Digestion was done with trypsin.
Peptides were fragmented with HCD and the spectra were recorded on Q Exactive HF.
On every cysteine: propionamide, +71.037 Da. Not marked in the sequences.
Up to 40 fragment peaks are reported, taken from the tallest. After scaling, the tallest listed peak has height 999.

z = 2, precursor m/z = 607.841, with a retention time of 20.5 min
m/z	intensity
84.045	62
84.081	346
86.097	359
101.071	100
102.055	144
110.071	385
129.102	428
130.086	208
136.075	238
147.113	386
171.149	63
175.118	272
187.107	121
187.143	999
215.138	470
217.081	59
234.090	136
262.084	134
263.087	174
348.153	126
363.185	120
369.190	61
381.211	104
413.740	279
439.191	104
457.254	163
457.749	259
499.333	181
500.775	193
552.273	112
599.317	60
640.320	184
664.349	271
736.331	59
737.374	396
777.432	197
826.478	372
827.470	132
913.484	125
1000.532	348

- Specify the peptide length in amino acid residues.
  11 amino acid residues.

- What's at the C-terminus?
  R, arginine.

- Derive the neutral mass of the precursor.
  The value is 1213.667 Da, the product of (m/z − 1.00728) and 2.

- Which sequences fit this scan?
  1. TLSSPTEPVKR - high, 99%

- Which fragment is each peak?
  Imm-E-H2O = 84.05, Imm-K-NH3 = 84.08, Imm-L/I = 86.10, Imm-E = 102.06, y1 = 175.12, a2 = 187.14, b2 = 215.14, y7++ = 413.74, y8++ = 457.25, y4 = 499.33, y9++ = 500.78, precursor-NH3++ = 599.32, y7 = 826.48, y9 = 1000.53

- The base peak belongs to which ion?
  m/z 187.143: a2, the first 2 residues (TL), charge 1+, minus CO.